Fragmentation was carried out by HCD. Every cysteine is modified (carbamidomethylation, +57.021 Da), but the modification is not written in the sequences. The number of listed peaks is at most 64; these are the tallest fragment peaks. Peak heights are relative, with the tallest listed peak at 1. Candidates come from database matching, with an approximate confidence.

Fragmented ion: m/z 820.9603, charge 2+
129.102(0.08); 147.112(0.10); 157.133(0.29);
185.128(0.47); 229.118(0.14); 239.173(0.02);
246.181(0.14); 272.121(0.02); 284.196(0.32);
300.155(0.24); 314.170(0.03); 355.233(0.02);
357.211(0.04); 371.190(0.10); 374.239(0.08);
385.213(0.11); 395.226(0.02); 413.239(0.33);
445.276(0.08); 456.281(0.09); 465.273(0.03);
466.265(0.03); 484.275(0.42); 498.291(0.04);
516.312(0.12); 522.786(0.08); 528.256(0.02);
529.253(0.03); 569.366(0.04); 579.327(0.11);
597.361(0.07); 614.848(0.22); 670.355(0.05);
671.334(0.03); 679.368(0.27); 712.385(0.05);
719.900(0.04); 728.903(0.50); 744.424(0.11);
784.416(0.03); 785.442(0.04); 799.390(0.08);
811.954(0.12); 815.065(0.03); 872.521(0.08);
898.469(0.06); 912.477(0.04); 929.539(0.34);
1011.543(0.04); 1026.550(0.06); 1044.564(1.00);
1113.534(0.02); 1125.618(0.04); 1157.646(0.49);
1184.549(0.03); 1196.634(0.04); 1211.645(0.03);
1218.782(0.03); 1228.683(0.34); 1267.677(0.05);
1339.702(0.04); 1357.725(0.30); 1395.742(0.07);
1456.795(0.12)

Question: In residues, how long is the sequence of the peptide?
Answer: Its length is 16 residues.

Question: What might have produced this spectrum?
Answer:
1) AIVEALN[+0.9840]GKEVAAQVK (99%)

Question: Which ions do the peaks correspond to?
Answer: y1 (147.112), y2 (246.181), y3 (374.239), y4 (445.276), y5 (516.312), y7 (744.424), y8 (872.521), y9 (929.539), y9(2+) (465.273), y10 (1044.564), y10(2+) (522.786), y11 (1157.646), y11(2+) (579.327), y12 (1228.683), y12(2+) (614.848), y13 (1357.725), y13(2+) (679.368), y14 (1456.795), y14(2+) (728.903), y15(2+) (785.442), b2 (185.128), b3 (284.196), b4 (413.239), b5 (484.275), b6 (597.361), b7 (712.385), b10 (1026.550), b11 (1125.618), b13 (1267.677), b14 (1395.742), y1-H2O (129.102), y3-NH3 (357.211), y14-H2O(2+) (719.900), b4-H2O (395.226), b5-H2O (466.265), a2 (157.133), a5 (456.281), a6 (569.366), parent-H2O(2+) (811.954), int. VE (229.118), int. VEA (300.155), int. EAL (314.170), int. EVAA (371.190)

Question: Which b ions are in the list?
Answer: b2, b3, b4, b5, b6, b7, b10, b11, b13 and b14.

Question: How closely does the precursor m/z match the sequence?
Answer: Theoretical m/z 820.9645; mass error -5.1 ppm.